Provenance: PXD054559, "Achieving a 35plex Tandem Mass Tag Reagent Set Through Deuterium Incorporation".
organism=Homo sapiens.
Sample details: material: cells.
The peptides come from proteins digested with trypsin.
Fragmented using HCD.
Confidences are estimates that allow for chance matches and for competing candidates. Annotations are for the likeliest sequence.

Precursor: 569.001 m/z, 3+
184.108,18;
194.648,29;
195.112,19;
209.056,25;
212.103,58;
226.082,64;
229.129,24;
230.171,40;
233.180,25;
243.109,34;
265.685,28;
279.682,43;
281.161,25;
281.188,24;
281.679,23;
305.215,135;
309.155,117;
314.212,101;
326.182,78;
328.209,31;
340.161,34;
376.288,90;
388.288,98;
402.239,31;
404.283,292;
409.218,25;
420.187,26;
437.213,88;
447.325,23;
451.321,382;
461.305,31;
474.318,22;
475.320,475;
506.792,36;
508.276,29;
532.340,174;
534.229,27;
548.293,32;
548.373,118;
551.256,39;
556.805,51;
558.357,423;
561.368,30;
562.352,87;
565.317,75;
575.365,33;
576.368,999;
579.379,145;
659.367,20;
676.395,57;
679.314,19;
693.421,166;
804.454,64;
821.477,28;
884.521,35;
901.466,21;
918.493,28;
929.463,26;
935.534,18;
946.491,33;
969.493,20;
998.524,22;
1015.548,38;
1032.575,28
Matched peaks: 451.321 [y1], 579.379 [y2], 693.421 [y3], 821.477 [y4], 1032.575 [y6], 565.317 [y7 2+], 404.283 [b1], 475.320 [b2], 576.368 [b3], 884.521 [b6], 561.368 [y2-H2O], 562.352 [y2-NH3], 281.679 [y2-NH3 2+], 676.395 [y3-NH3], 804.454 [y4-NH3], 918.493 [y5-NH3], 1015.548 [y6-NH3], 508.276 [y6-NH3 2+], 556.805 [y7-NH3 2+], 558.357 [b3-H2O], 376.288 [a1], 447.325 [a2], 548.373 [a3], 184.108 [PN-CO internal], 195.112 [PP internal], 212.103 [PN internal], 243.109 [NQ internal], 309.155 [PPN internal], 340.161 [PNQ internal], 437.213 [PPNQ internal], 551.256 [PPNQN internal], 679.314 [PPNQNQ internal], 305.215 [tag ion]
Call: (+304.21)-VATPPNQNQK(+304.21) (0.99)
Modifications: a TMTpro tag on the N-terminus and a TMTpro tag on K10 | Formula: C62[13C]14H127N17[15N]4O22 | Matched intensity: 78% | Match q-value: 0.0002 | From protein: Transmembrane protein 214 (TMEM214, Q6NUQ4) | Residues: 95-104